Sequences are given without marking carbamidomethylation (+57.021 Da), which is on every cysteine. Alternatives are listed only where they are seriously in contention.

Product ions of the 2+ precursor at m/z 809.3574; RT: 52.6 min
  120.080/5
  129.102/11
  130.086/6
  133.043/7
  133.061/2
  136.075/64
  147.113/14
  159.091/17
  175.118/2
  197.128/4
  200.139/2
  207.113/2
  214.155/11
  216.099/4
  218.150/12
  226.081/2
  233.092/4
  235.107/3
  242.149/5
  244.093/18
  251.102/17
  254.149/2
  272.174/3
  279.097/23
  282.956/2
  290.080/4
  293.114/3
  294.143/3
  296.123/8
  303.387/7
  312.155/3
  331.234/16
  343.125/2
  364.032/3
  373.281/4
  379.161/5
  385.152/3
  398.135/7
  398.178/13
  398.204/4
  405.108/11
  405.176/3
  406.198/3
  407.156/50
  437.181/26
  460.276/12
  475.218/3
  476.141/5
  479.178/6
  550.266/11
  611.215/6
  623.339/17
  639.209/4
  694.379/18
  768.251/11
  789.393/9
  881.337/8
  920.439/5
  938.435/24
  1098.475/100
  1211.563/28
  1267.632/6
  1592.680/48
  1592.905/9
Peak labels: y1-H2O = 129.10, y1-NH3 = 130.09, Imm-C(cam) = 133.04, Imm-Y = 136.08, y1 = 147.11, y2-H2O = 200.14, internal AY-CO = 207.11, internal QI-CO = 214.16, internal DQ-CO = 216.10, y2 = 218.15, internal AY = 235.11, internal QI = 242.15, internal DQ = 244.09, a2 = 251.10, b2 = 279.10, internal CE = 290.08, internal YE = 293.11, y3 = 331.23, a3 = 379.16, internal CED = 405.11, internal YEL = 406.20, b3 = 407.16, y4 = 460.28, internal CEDA = 476.14, internal EDAY = 479.18, y5 = 623.34, y6 = 694.38, y8-H2O = 920.44, y9 = 1098.48, y10 = 1211.56
Candidate peptides:
  YDQICEDAYELAK (very strong)
Modified residues: only the fixed ones
Chemical formula: C70H104N16O26S
Matched intensity: 64%
Protein's organism: Schistosoma mansoni
Observed mass: 1616.700 Da
Residues whose order the peaks leave open: Y1-D2, C5-D7

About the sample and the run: Species of origin: Schistosoma mansoni. Recorded for this sample: material: esophageal fragment of adult worm; time: adult, 45 days after mouse infection. enzyme=trypsin. The spectra were recorded on Q Exactive HF.